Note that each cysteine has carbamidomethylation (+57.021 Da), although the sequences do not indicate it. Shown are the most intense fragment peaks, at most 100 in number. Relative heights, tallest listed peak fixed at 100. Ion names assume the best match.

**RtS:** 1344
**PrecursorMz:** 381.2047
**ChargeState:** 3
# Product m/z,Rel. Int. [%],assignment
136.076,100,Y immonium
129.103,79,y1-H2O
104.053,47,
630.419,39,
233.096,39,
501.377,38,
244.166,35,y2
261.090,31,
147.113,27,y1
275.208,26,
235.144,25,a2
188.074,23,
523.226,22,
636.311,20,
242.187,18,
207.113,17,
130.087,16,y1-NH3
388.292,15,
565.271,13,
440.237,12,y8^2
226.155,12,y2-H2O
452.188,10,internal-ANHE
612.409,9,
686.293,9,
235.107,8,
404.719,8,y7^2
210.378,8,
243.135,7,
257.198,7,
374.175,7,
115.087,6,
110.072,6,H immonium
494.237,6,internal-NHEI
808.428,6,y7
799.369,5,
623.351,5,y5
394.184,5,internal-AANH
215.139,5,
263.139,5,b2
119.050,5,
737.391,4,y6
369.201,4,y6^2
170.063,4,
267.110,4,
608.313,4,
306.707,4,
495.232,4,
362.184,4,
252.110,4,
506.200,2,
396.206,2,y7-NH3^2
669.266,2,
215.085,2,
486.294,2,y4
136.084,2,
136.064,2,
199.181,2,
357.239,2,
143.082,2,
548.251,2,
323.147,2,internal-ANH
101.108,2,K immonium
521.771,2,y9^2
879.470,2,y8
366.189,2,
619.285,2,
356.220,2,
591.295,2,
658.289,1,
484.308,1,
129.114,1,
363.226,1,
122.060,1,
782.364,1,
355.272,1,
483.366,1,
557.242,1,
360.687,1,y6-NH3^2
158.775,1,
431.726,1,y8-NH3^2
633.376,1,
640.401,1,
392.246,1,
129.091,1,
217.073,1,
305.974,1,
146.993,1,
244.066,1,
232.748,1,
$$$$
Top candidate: VYAANHEIPK (99%)
PTMs: none
Mass error: -0.4 ppm
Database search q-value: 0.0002
Protein: Small ribosomal subunit protein uS8 (rpsH, Q18CH0)
Location: 87-96
Precursor neutral mass: 1140.592 Da
Order not shown by the fragments: E7-I8

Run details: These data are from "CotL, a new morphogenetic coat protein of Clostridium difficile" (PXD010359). In terms of species, the sample is from Clostridioides difficile 630. Sample conditions: strain: 630; material: spores; extract: total spore proteins, urea 8 M. The enzyme used for digestion was trypsin. Fragmentation: HCD; instrument: Q Exactive HF.